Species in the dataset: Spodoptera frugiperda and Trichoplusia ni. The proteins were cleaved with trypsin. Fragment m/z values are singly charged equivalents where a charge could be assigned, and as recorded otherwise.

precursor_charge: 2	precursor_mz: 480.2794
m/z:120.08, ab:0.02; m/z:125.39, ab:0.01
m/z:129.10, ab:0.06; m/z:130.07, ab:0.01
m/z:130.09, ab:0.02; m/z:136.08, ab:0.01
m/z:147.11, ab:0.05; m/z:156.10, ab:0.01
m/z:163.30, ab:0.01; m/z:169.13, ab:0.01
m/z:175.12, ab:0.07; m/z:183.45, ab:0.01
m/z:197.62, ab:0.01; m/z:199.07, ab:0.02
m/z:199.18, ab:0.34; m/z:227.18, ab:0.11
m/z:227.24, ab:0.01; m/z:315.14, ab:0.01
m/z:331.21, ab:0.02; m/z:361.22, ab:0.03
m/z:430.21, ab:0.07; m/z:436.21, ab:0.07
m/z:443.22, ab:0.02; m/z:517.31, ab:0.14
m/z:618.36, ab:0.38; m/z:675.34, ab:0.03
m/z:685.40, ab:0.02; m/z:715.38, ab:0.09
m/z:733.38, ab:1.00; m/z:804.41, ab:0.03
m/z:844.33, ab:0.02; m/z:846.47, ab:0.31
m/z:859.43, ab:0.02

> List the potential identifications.
ILDTGVSVR [firm]

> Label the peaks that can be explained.
175.12 (y1), 361.22 (y3), 517.31 (y5), 618.36 (y6), 733.38 (y7), 846.47 (y8), 227.18 (b2), 715.38 (y7-H2O), 199.18 (a2)

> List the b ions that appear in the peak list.
b2.

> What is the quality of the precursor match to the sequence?
m/z calculated: 480.2796. Resulting error: -0.5 ppm.